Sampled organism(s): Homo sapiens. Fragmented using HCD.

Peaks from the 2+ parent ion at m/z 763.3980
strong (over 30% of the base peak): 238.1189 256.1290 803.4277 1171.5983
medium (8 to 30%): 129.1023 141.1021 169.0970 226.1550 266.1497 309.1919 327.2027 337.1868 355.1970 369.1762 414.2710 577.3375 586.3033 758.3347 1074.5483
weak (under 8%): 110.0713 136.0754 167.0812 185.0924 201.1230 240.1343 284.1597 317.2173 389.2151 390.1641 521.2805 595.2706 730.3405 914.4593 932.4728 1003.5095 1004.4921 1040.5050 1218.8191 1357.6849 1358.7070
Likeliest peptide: APSVPAAEPEYPKGI
P(correct): 99%
Alternatives: nothing close
Mods: none | Theoretical neutral mass: 1524.7824 Da | Mass error: -0.6 ppm | Share of listed intensity explained: 84% | From protein: Adenylate kinase 2, mitochondrial (AK2, P54819) | Position in protein: 2-16 | Taxon: Homo sapiens | Measured neutral mass: 1524.781 Da | Stretches of unproven order: A1-P2, P9-E10, K13-I15
Labelled peaks:
136.0754  Imm-Y
141.1021  a2+
167.0812  int. PS-H2O
169.0970  b2+
185.0924  int. PS
226.1550  int. PK
238.1189  b3-H2O+
240.1343  int. PAA
256.1290  b3+
266.1497  int. PSV-H2O
284.1597  int. PSV
317.2173  y3+
327.2027  a4+
337.1868  b4-H2O+
355.1970  b4+
369.1762  int. PAAE
389.2151  int. YPK
390.1641  int. PEY
414.2710  y4+
577.3375  y5+
586.3033  y11++
595.2706  int. PAAEPE
803.4277  y7+
914.4593  y8-H2O+
932.4728  y8+
1003.5095  y9+
1074.5483  y10+
1171.5983  y11+